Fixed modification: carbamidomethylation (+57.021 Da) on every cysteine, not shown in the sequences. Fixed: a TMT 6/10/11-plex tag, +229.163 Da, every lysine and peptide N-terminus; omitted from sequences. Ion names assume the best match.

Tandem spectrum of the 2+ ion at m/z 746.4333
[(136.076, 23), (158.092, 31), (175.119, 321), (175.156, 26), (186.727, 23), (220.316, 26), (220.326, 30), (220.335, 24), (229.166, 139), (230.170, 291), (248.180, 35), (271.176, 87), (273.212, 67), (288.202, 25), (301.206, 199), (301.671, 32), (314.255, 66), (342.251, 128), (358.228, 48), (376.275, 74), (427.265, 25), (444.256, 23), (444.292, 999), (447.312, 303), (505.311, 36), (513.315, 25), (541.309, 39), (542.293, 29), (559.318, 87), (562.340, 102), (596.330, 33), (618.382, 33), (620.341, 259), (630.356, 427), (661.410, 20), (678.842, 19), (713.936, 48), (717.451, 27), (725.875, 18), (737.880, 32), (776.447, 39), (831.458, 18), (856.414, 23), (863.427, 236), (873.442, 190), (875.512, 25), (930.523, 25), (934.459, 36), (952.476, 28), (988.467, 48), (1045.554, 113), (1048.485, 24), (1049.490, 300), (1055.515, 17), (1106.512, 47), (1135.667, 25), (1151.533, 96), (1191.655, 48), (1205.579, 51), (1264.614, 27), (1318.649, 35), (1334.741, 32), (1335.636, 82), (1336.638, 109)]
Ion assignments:
376.275: y1 +K
447.312: y2 +A
562.340: y3 +D
661.410: y4 +V
1191.655: y10
596.330: y10 2+
301.206: b1 +A
831.458: b7
930.523: b8 +V
1045.554: b9 +D
273.212: a1
230.170: whole tag
Rank 1: APAGFGTVDAK
Confidence: 99%
Alternative assignments: none in contention
Error: +1.5 ppm
Backbone bonds with an ion: 5 of 10
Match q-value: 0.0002
Source protein: Pyruvate:ferredoxin oxidoreductase (nifJ, A0ABX6NC80)
Location: 714-724
Neutral mass: 1490.852 Da
Residues whose order the peaks leave open: P2-T7

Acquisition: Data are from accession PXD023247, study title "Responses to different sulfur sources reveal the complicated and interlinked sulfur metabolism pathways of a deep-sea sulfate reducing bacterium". The sample derives from Oceanidesulfovibrio marinus. Conditions of this sample: run type: fraction series; strain: CS1; material: cells. The peptides come from proteins digested with trypsin. Acquisition details: instrument Q Exactive Plus, fragmentation HCD.